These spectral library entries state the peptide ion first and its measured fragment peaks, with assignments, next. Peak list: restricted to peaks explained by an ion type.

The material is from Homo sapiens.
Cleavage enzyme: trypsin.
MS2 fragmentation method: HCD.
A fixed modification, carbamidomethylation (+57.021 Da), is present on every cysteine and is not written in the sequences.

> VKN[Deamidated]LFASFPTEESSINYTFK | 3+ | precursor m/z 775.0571
120.081 [93] <immonium F>
129.102 [68] <y1-H2O+>
130.086 [14] <y1-NH3+>
136.076 [41] <immonium Y>
147.113 [35] <y1+>
159.076 [8] <internal AS>
171.113 [9] <internal PT-CO>
181.098 [28] <internal PT-H2O>
199.109 [25] <internal PT>
228.172 [12] <b2+>
229.118 [7] <internal N[Deamidated]L>
278.114 [8] <internal NY>
294.182 [36] <y2+>
328.152 [10] <y5-NH3++>
343.200 [9] <b3+>
376.188 [15] <internal N[Deamidated]LF>
395.229 [43] <y3+>
428.286 [9] <a4+>
447.224 [15] <internal N[Deamidated]LFA>
456.286 [9] <b4+>
457.195 [18] <internal PTEE>
558.293 [31] <y4+>
672.335 [93] <y5+>
674.379 [11] <b6+>
699.326 [13] <y12-H2O++>
708.339 [33] <y12++>
726.354 [10] <b13++>
761.421 [17] <b7+>
785.419 [59] <y6+>
872.454 [71] <y7+>
890.474 [11] <b8-H2O+>
908.487 [81] <b8+>
959.486 [100] <y8+>
1070.528 [10] <y9-H2O+>
1088.532 [75] <y9+>
1217.582 [33] <y10+>
1318.625 [11] <y11+>
1319.620 [13] <y11+ isotope>
Reliability: 0.99

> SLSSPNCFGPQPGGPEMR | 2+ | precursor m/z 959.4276
101.071 [1] <immonium Q>
173.128 [14] <a2+>
175.119 [5] <y1+>
201.123 [12] <b2+>
212.103 [9] <internal PN>
270.145 [6] <b3-H2O+>
288.155 [2] <b3+>
306.158 [8] <y2+>
357.177 [2] <b4-H2O+>
372.135 [9] <internal PNC>
472.243 [1] <b5+>
519.200 [2] <internal PNCF>
532.256 [8] <y4+>
576.224 [1] <internal PNCFG>
589.280 [8] <y5+>
646.297 [5] <y6+>
743.349 [100] <y7+>
763.826 [2] <y14-NH3++>
772.344 [21] <y14++>
815.857 [6] <y15++>
854.378 [1] <y8-NH3+>
893.374 [2] <b8+>
932.400 [1] <b9-H2O+>
968.457 [30] <y9+>
1008.466 [1] <y10-NH3+>
1025.481 [47] <y10+>
1158.500 [1] <b11-NH3+>
1172.552 [16] <y11+>
1332.574 [10] <y12+>
1446.607 [1] <y13+>
1543.661 [8] <y14+>
Reliability: 0.99

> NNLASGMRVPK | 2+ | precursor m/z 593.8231
129.103 [4] <y1-H2O+>
147.113 [3] <y1+>
200.140 [4] <internal NL-CO>
201.101 [5] <a2+>
212.067 [23] <b2-NH3+>
226.156 [5] <y2-H2O+>
228.135 [3] <internal NL>
229.094 [96] <b2+>
244.166 [24] <y2+>
314.183 [5] <a3+>
324.168 [3] <b3-H2O+>
325.151 [12] <b3-NH3+>
342.178 [51] <b3+>
396.189 [5] <b4-NH3+>
413.217 [6] <b4+>
423.242 [3] <y8++>
432.205 [3] <internal SGMR>
479.780 [8] <y9++>
499.337 [5] <y4+>
536.801 [6] <y10++>
585.311 [18] <precursor-NH3++>
630.378 [4] <y5+>
687.399 [25] <y6+>
774.431 [75] <y7+>
844.410 [8] <b8+>
845.469 [100] <y8+>
915.485 [9] <a9+>
926.457 [3] <b9-NH3+>
943.481 [13] <b9+>
958.552 [32] <y9+>
Reliability: 0.99